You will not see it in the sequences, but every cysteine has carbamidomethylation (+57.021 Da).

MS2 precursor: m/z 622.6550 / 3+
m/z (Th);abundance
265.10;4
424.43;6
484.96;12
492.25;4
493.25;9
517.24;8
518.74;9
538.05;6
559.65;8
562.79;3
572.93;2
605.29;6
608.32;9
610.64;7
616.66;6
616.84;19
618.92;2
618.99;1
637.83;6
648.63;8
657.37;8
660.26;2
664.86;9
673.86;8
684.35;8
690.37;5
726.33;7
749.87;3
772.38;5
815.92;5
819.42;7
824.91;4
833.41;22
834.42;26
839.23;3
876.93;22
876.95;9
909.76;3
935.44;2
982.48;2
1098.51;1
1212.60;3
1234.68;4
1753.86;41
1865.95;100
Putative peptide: LSGDFNPLHIDPQVSAR [high]
PTMs: none
Elemental formula: C82H128N24O26
Monoisotopic mass: 1864.9432 Da
Precursor mass error: +0.0 ppm
Bonds covered: 6 of 16
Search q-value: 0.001
Peak assignments: 657.37 (y(6)+); 772.38 (y(7)+); 616.84 (y(11)++); 673.86 (y(12)++); 833.41 (y(15)++); 876.93 (y(16)++); 605.29 (b(11)++); 608.32 (y(11)-NH3++); 664.86 (y(12)-H2O++); 824.91 (y(15)-NH3++); 616.66 (prec-H2O+++)

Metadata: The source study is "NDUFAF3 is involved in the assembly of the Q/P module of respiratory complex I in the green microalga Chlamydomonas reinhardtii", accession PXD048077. This one is from Chlamydomonas reinhardtii. Conditions of this sample: material: purified mitochondria; extract: immunoprecipitation eluate. Enzyme used for proteolysis: trypsin. Spectrometer: Q Exactive.